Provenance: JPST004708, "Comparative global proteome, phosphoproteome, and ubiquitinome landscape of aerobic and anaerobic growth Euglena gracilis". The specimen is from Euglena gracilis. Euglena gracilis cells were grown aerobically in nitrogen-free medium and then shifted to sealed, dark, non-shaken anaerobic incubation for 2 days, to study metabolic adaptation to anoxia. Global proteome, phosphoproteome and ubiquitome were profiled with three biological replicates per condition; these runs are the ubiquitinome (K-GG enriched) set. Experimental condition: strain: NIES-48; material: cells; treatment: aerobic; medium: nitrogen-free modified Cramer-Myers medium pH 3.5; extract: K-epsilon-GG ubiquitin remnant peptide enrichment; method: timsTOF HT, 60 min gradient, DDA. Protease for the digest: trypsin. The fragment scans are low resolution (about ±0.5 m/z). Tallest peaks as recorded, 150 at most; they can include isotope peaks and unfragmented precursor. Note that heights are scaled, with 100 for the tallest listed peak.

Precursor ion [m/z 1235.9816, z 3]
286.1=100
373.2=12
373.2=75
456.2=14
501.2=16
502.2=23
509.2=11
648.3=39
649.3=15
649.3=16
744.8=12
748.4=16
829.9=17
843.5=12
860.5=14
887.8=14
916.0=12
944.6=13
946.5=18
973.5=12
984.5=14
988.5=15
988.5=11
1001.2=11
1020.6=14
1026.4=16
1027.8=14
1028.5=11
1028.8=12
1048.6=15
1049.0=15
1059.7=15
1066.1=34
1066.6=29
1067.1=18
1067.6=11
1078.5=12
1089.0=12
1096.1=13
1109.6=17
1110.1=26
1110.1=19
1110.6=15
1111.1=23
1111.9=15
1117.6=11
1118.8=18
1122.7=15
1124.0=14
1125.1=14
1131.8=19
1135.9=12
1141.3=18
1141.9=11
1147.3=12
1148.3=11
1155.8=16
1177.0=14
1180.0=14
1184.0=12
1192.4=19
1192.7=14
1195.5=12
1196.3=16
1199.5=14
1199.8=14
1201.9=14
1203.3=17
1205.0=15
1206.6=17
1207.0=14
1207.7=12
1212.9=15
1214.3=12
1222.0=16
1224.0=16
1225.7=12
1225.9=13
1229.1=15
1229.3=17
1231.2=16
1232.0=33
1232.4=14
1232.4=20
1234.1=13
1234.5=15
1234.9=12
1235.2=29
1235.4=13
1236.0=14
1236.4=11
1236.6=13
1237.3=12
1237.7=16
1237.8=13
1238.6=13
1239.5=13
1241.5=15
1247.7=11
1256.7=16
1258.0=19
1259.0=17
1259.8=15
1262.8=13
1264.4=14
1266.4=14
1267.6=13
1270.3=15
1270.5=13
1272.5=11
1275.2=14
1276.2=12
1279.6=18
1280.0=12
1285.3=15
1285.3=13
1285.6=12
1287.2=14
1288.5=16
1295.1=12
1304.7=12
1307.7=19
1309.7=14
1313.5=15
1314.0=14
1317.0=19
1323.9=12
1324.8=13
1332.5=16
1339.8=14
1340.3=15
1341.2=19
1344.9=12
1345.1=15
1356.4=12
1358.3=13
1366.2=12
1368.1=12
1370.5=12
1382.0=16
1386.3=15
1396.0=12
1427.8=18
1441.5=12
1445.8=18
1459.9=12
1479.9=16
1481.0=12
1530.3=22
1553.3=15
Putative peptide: NGRLAM[Oxidation]IAFLGLVSQANTTGVSPFQNLAAVFGASPVA
ID confidence: good, 90%
Could also be: none close
Modified residues: oxidation on M6
Calculated mass: 3704.9349 Da
Mass error: -3.2 ppm
Cleavages seen: 9 of 36
Assignments: 286.1 = y3, 373.2 = y4, 648.3 = y7, 1066.1 = b21^2+, 1232.0 = b24^2+, 1109.6 = b22^2+, 501.2 = y6, 649.3 = y7 M+1, 1459.9 = b14, 843.5 = b8